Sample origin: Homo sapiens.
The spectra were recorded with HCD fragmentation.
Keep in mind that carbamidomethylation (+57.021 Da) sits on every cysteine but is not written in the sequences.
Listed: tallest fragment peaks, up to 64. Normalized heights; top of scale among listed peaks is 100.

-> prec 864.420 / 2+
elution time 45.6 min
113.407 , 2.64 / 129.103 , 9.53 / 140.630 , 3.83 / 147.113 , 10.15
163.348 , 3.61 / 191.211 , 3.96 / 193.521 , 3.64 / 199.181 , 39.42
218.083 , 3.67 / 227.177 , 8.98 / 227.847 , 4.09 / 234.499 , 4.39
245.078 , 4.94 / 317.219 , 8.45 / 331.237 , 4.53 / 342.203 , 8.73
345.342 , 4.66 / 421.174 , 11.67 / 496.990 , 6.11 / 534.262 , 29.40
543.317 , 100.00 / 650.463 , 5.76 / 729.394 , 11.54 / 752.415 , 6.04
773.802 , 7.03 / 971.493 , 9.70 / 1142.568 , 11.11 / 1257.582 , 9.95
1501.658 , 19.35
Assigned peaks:
147.113 → y1 +K
317.219 → y3 +GL
543.317 → y5 +PE
729.394 → y6 +W
971.493 → y8 +NQ
1142.568 → y10 +GN
1257.582 → y11 +D
1501.658 → y13 +DE
227.177 → b2 +LI
342.203 → b3 +D
129.103 → y1-H2O
534.262 → y9-H2O(2+)
199.181 → a2
245.078 → int(DE)
Potential peptides: {"LIDEDGNNQWPEGLK": "99%"}
Calculated mass: 1726.8162 Da
Bonds covered: 9 of 14
Source protein: Importin-5 (IPO5, O00410)
Position in protein: 120-134
Organism: Homo sapiens
Precursor neutral mass: 1726.825 Da
Order not shown by the fragments: G6-N7, N8-Q9, P11-E12, G13-L14